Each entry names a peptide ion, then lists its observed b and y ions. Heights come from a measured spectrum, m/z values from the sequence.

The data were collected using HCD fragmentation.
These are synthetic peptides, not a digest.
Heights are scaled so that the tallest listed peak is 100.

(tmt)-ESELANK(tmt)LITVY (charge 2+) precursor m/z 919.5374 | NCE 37
[
[182.081]=1 y1;
[281.150]=2 y2;
[359.213]=17 b1;
[446.245]=8 b2;
[575.287]=31 b3;
[615.858]=79 b7++;
[672.400]=100 b8++;
[688.371]=22 b4;
[728.942]=64 b9++;
[759.409]=20 b5;
[779.466]=51 b10++;
[829.000]=14 b11++;
[873.452]=18 b6;
[965.623]=6 y6;
[1079.666]=6 y7;
[1150.703]=5 y8;
[1230.709]=4 b7;
[1263.787]=3 y9;
[1343.793]=3 b8;
[1456.878]=1 b9;
[1479.862]=3 y11
]

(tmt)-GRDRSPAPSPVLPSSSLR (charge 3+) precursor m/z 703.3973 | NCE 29
[
[175.119]=100 y1;
[288.203]=11 y2;
[357.714]=15 b4++;
[401.230]=8 b5++;
[443.293]=10 b2;
[449.756]=3 b6++;
[462.267]=5 y4;
[478.282]=11 y9++;
[485.275]=20 b7++;
[533.801]=5 b8++;
[558.320]=23 b3;
[570.325]=8 y11++;
[577.317]=16 b9++;
[646.352]=59 y6;
[675.378]=33 b11++;
[731.920]=36 b12++;
[759.436]=15 y7;
[775.936]=38 y15++;
[823.962]=8 b14++;
[833.450]=15 y16++;
[867.478]=7 b15++;
[910.994]=20 b16++;
[911.500]=20 y17++;
[955.557]=44 y9;
[967.536]=46 b17++;
[1042.589]=8 y10;
[1139.642]=36 y11;
[1307.732]=26 y13;
[1394.764]=11 y14
]

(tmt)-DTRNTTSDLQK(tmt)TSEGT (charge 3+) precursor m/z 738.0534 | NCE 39
[
[120.066]=6 y1;
[177.087]=5 y2;
[301.677]=13 b3++;
[306.130]=1 y3;
[345.197]=57 b1;
[358.698]=6 b4++;
[409.222]=2 b5++;
[446.245]=7 b2;
[459.746]=3 b6++;
[503.262]=4 b7++;
[560.775]=100 b8++;
[602.346]=4 b3;
[617.317]=8 b9++;
[681.347]=11 b10++;
[698.362]=7 y11++;
[716.389]=2 b4;
[851.467]=11 y6;
[859.976]=2 b11++;
[883.958]=4 y14++;
[918.484]=3 b6;
[934.482]=14 y15++;
[954.015]=1 b13++;
[979.526]=5 y7;
[1005.516]=2 b7;
[1018.537]=2 b14++;
[1092.610]=11 y8;
[1120.543]=14 b8;
[1207.637]=2 y9;
[1233.627]=2 b9;
[1294.669]=3 y10;
[1361.686]=4 b10
]

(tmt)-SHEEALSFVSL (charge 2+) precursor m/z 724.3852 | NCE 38
[
[110.071]=4 imm H;
[132.102]=5 y1;
[219.134]=12 y2;
[317.202]=3 b1;
[392.195]=100 b5++;
[448.737]=13 b6++;
[454.261]=10 b2;
[492.253]=20 b7++;
[565.788]=2 b8++;
[583.304]=9 b3;
[712.346]=14 b4;
[783.383]=21 b5;
[896.468]=9 b6;
[983.500]=8 b7;
[1130.568]=3 b8
]

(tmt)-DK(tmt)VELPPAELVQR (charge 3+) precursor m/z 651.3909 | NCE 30
[
[175.119]=21 y1;
[303.178]=2 y2;
[345.197]=15 b1;
[351.731]=8 b2++;
[401.265]=14 b3++;
[402.246]=3 y3;
[406.735]=10 y7++;
[455.261]=60 y8++;
[465.787]=96 b4++;
[515.330]=13 y4;
[522.329]=100 b5++;
[570.855]=32 b6++;
[619.381]=2 b7++;
[644.373]=4 y5;
[654.900]=9 b8++;
[715.410]=5 y6;
[719.421]=33 b9++;
[775.963]=18 b10++;
[801.523]=2 b3;
[804.488]=16 y12++;
[812.462]=30 y7;
[825.498]=7 b11++;
[889.527]=8 b12++;
[909.515]=47 y8;
[930.566]=11 b4;
[1022.599]=9 y9;
[1043.650]=14 b5;
[1151.642]=4 y10;
[1250.710]=2 y11
]

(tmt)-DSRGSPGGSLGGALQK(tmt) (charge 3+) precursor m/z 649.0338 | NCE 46
[
[252.671]=1 y2++;
[294.669]=11 b3++;
[323.180]=7 b4++;
[345.197]=46 b1;
[366.696]=6 b5++;
[376.276]=100 y1;
[415.222]=1 b6++;
[432.229]=11 b2;
[443.733]=6 b7++;
[472.243]=15 b8++;
[504.334]=75 y2;
[515.759]=30 b9++;
[530.322]=1 y9++;
[572.301]=19 b10++;
[588.330]=8 b3;
[600.812]=45 b11++;
[617.418]=30 y3;
[629.323]=71 b12++;
[645.352]=6 b4;
[664.841]=16 b13++;
[688.456]=7 y4;
[721.383]=2 b14++;
[732.384]=6 b5;
[745.477]=14 y5;
[800.952]=6 y15++;
[802.498]=30 y6;
[829.437]=2 b6;
[886.458]=7 b7;
[915.582]=2 y7;
[943.479]=7 b8;
[1030.511]=10 b9;
[1200.617]=3 b11;
[1213.710]=4 y11;
[1257.639]=8 b12;
[1328.676]=4 b13
]

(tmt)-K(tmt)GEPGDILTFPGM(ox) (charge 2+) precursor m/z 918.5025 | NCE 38
[
[166.053]=19 y1;
[223.075]=31 y2;
[320.127]=76 y3;
[467.196]=8 y4;
[521.800]=100 b6++;
[578.342]=28 b7++;
[587.428]=9 b1;
[634.884]=20 b8++;
[644.450]=3 b2;
[685.408]=7 b9++;
[773.492]=15 b3;
[1042.593]=20 b6;
[1155.677]=5 b7;
[1268.761]=4 b8;
[1369.809]=2 b9
]

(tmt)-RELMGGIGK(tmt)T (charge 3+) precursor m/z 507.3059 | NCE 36
[
[120.066]=7 y1;
[193.639]=4 b1++;
[258.161]=14 b2++;
[314.703]=8 b3++;
[380.223]=6 b4++;
[386.271]=4 b1;
[408.734]=7 b5++;
[437.244]=21 b6++;
[477.323]=13 y2;
[493.786]=8 b7++;
[515.314]=5 b2;
[522.297]=8 b8++;
[534.345]=100 y3;
[628.398]=6 b3;
[647.429]=10 y4;
[700.926]=2 b9++;
[704.450]=13 y5;
[759.438]=5 b4;
[761.472]=26 y6;
[816.460]=6 b5;
[873.481]=22 b6;
[892.512]=6 y7;
[986.565]=5 b7;
[1005.596]=5 y8;
[1043.587]=10 b8;
[1134.639]=2 y9
]

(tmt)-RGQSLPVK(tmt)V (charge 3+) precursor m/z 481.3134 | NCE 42
[
[118.086]=2 y1;
[193.639]=5 b1++;
[222.150]=9 b2++;
[286.179]=13 b3++;
[329.695]=64 b4++;
[336.236]=8 y4++;
[386.237]=29 b5++;
[434.764]=32 b6++;
[443.293]=17 b2;
[475.344]=100 y2;
[484.298]=10 b7++;
[500.324]=1 y7++;
[571.351]=7 b3;
[574.413]=44 y3;
[658.383]=24 b4;
[671.465]=83 y4;
[771.467]=19 b5;
[784.549]=2 y5;
[868.520]=1 b6;
[871.581]=1 y6;
[967.589]=7 b7
]

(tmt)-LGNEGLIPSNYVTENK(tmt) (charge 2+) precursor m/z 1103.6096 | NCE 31
[
[343.254]=11 b1;
[376.276]=12 y1;
[400.276]=4 b2;
[490.319]=17 y2;
[514.319]=7 b3;
[619.361]=8 y3;
[640.838]=1 y9++;
[643.361]=17 b4;
[700.383]=10 b5;
[720.409]=20 y4;
[813.467]=50 b6;
[819.477]=7 y5;
[926.551]=92 b7;
[982.541]=5 y6;
[1096.584]=4 y7;
[1110.636]=3 b9;
[1183.616]=3 y8;
[1224.679]=4 b10;
[1280.668]=100 y9;
[1387.742]=4 b11;
[1393.752]=11 y10;
[1486.810]=4 b12;
[1506.837]=2 y11;
[1563.858]=8 y12;
[1587.858]=2 b13;
[1692.901]=2 y13;
[1716.901]=3 b14;
[1863.965]=2 y15
]